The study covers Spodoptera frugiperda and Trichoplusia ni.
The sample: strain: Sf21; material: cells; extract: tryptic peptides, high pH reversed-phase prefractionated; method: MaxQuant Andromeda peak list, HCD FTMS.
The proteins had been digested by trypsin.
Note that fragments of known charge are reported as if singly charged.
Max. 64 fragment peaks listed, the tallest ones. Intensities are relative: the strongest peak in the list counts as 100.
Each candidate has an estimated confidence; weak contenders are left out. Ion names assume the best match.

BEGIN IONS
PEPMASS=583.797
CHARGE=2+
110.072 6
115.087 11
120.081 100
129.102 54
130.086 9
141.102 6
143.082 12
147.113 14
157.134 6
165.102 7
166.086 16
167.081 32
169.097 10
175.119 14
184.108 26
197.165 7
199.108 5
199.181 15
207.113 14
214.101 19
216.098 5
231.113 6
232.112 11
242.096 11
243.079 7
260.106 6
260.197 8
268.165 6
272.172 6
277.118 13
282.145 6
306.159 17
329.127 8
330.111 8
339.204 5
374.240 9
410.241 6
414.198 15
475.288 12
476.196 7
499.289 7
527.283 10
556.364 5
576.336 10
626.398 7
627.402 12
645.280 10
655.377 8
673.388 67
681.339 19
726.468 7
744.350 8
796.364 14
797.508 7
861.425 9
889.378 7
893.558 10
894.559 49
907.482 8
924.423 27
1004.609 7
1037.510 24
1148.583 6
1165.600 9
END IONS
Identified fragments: 147.113 y1, 260.197 y2, 374.240 y3, 475.288 y4, 576.336 y5, 673.388 y6, 907.482 y8, 260.106 b2, 129.102 y1-18, 130.086 y1-17, 655.377 y6-18, 242.096 b2-18, 243.079 b2-17, 329.127 b3-18, 330.111 b3-17, 476.196 b4-18, 232.112 a2, 414.198 int PTTN, 527.283 int PTTNL, 120.081 immonium F
Peptide call: QMSFPTTNLK
ID confidence: 99%
PTMs: none
Molecular formula: C51H83N13O16S
Theoretical neutral mass: 1165.5801 Da
Bonds covered: 7 of 9
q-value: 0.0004
Measured neutral mass: 1165.579 Da
Stretches of unproven order: Q1-M2, S3-F4